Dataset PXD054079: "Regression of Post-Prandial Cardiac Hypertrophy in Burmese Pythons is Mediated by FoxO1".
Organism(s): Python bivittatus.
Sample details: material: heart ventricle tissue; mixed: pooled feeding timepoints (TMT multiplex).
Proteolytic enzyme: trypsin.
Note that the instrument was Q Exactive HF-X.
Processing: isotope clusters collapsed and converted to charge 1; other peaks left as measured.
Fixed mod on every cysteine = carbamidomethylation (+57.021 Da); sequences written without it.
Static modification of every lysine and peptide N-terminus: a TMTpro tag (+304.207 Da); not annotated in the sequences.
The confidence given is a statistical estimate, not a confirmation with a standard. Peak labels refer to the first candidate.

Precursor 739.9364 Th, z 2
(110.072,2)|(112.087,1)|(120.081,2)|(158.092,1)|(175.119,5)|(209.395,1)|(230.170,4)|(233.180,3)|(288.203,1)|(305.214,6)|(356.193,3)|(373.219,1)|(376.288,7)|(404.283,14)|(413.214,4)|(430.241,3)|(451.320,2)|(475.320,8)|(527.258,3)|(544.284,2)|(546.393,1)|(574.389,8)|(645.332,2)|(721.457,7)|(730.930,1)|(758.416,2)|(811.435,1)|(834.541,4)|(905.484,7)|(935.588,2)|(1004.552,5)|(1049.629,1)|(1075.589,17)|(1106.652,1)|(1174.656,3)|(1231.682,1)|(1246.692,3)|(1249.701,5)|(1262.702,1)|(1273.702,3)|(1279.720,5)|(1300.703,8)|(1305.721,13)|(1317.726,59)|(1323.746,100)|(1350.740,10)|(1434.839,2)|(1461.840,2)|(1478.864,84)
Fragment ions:
175.119 y1 +R
373.219 y3 +PT
430.241 y4 +G
544.284 y5 +N
645.332 y6 +T
758.416 y7 +L
905.484 y8 +F
1004.552 y9 +V
1075.589 y10 +A
404.283 b1 +V
475.320 b2 +A
574.389 b3 +V
721.457 b4 +F
834.541 b5 +L
935.588 b6 +T
1049.629 b7 +N
1106.652 b8 +G
158.092 y1-NH3
356.193 y3-NH3
413.214 y4-NH3
527.258 y5-NH3
376.288 a1
546.393 a3
730.930 parent-H2O++
1478.864 parent
112.087 immonium R-NH3
120.081 immonium F
305.214 cleaved tag
Match: VAVFLTNGPTR
Assignment confidence: 0.99
Chemical formula: C61[13C]7H112N16[15N]2O18 | Calculated mass: 1477.8578 Da | Precursor mass error: +0.3 ppm | Backbone bonds with an ion: 9 of 10 | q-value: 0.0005 | Species: Python bivittatus | Precursor neutral mass: 1477.858 Da | Residues whose order the peaks leave open: P9-T10